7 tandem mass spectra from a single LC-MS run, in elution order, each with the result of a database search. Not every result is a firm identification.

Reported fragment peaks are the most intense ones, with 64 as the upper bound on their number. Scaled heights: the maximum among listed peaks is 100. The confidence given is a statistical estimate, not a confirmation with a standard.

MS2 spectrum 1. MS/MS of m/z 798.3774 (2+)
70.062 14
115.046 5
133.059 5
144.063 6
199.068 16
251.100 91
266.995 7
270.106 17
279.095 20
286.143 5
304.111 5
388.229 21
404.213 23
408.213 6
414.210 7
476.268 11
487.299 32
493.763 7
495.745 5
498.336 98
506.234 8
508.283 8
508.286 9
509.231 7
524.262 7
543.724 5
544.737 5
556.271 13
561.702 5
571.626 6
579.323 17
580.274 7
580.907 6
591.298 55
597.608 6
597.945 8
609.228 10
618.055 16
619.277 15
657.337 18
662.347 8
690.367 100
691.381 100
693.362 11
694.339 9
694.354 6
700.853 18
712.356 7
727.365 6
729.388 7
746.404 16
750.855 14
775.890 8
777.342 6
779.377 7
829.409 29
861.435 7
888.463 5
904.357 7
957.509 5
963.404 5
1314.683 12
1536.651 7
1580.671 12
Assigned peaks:
y4: 508.29
y5: 579.32
b8: 904.36
b9²⁺: 509.23
b10²⁺: 544.74
Suggested sequence: GSEEEKDEIAYVAR
Conf.: tentative, 60%

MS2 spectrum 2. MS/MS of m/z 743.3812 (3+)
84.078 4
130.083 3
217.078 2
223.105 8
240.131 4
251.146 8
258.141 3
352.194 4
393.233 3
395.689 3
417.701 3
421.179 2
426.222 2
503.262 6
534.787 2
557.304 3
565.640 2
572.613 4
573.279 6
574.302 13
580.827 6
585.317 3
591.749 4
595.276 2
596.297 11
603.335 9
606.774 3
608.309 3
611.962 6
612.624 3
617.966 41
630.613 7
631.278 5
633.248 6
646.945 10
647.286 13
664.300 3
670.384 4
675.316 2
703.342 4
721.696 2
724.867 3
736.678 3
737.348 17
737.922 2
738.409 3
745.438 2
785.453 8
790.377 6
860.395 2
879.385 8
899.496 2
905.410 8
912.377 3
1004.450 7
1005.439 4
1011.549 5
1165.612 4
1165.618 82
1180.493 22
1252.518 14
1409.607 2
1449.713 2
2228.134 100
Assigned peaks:
y8: 785.45
y8²⁺: 393.23
y9: 899.50
b8: 860.40
y7-H2O: 670.38
a2: 223.11
precursor: 2228.13
Suggested sequence: SYPDRPGSIQVENPQGIVSGK
Conf.: tentative, 60%

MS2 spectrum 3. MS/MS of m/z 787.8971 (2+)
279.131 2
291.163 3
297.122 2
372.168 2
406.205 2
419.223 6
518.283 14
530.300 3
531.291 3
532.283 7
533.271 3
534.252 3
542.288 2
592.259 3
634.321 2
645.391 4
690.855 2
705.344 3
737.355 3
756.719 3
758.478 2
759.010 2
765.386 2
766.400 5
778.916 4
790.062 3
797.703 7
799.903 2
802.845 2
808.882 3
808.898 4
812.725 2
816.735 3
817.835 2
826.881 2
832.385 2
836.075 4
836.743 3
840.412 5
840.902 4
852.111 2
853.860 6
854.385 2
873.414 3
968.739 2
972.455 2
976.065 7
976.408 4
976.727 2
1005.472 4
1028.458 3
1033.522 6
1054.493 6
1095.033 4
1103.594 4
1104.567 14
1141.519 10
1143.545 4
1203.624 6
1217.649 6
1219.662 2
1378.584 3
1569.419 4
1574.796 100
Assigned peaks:
y5: 592.26
y6: 705.34
y9: 1033.52
y10: 1104.57
y11: 1203.62
b5: 542.29
precursor: 1574.80
Suggested sequence: ELEVATNLLNSDEK
Conf.: fairly confident, 90%
Precursor error: -2.5 ppm
Explained intensity: 39%
Species: Cuniculiplasma divulgatum
Order not shown by the fragments: E1-E3, T6-L8, N10-K14

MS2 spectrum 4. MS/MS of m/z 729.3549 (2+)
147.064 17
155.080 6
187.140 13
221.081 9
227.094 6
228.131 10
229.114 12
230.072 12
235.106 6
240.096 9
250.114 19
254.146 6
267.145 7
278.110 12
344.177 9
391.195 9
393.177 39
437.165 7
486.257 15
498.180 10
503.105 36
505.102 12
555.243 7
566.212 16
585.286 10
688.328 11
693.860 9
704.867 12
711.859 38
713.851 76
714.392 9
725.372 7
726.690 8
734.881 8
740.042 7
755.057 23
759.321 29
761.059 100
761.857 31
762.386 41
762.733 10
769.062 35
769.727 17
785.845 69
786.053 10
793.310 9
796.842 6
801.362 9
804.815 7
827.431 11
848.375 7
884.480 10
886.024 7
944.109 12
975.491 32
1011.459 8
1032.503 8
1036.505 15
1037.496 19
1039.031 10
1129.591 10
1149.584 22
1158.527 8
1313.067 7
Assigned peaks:
y7: 848.38
y8: 1011.46
y9: 1158.53
Suggested sequence: SVIFYMSPEQEK
Conf.: fairly confident, 90%
Precursor error: +3.0 ppm
Explained intensity: 2%
Species: Cuniculiplasma divulgatum
Order not shown by the fragments: S1-I3, M6-K12

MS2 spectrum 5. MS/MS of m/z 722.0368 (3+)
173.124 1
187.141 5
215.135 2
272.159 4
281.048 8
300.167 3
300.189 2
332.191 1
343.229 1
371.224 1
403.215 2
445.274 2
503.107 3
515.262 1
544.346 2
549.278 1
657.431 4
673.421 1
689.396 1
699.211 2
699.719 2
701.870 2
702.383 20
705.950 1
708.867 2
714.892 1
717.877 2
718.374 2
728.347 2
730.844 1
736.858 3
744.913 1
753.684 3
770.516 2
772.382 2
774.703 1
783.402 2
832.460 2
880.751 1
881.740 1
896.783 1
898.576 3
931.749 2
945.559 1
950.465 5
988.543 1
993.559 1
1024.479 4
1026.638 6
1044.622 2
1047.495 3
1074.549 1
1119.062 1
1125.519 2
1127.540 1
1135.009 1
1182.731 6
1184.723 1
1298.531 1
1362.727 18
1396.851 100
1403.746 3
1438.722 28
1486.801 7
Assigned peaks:
y6: 718.37
y9: 1047.50
y14: 1486.80
Suggested sequence: TFFGPQGGIVLTNNEELAEK
Conf.: tentative, 60%

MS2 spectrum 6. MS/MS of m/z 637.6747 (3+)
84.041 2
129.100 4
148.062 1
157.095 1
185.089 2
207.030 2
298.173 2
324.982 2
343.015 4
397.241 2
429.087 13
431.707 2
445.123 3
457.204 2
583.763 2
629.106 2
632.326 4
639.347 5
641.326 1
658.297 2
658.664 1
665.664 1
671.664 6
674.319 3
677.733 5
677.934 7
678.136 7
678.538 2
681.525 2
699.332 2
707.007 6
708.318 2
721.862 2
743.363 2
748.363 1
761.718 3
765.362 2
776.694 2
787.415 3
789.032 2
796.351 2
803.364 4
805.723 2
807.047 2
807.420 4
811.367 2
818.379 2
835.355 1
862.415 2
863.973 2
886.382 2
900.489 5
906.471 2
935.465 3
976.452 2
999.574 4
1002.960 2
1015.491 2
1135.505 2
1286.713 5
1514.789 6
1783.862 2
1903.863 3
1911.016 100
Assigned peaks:
y5: 674.32
y6: 787.42
y7: 900.49
y8: 999.57
y13: 1514.79
y14²⁺: 807.42
y15²⁺: 863.97
b2: 185.09
b3: 298.17
b4: 397.24
b7: 639.35
y1-H2O: 129.10
a2: 157.10
precursor: 1911.02
Suggested sequence: SPLVGANLC(+57.02)VLLENHFK
Conf.: fairly confident, 90%
Precursor error: -3.2 ppm
Explained intensity: 51%
Species: Cuniculiplasma divulgatum
Order not shown by the fragments: S1-P2, G5-N7, L8-C9, E13-K17

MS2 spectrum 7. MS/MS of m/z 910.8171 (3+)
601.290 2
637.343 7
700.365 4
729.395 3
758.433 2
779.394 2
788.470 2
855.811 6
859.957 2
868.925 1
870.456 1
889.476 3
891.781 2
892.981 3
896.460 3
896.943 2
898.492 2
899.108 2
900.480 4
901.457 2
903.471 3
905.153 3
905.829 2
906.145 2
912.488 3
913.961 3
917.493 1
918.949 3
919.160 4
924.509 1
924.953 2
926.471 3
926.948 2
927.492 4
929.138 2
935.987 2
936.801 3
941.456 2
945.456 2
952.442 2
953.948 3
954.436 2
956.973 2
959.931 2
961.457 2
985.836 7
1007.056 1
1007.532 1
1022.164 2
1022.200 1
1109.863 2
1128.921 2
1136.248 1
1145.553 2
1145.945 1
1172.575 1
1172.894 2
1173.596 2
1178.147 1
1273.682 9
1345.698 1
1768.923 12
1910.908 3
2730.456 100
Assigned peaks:
y5: 601.29
y6: 700.37
y8: 900.48
y11: 1273.68
y11²⁺: 637.34
b7: 758.43
precursor-NH3³⁺: 905.15
precursor: 2730.46
Suggested sequence: IELSTTLETEINLPYLTVVNNEPK
Conf.: tentative, 60%

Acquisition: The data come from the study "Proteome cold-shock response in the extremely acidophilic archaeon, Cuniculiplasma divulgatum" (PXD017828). Organism of origin: Cuniculiplasma divulgatum. The study asks how the acidophilic archaeon Cuniculiplasma divulgatum responds to a short cold shock. Triplicate exponential cultures grown at 37 °C were split; one half was placed at 0 °C for 3 h while the other half stayed at 37 °C, and intracellular proteomes were compared by label-free quantification. The sample: strain: S5 (JCM 30642T); material: cells; medium: modified DSMZ medium 88. The proteins were cleaved with trypsin.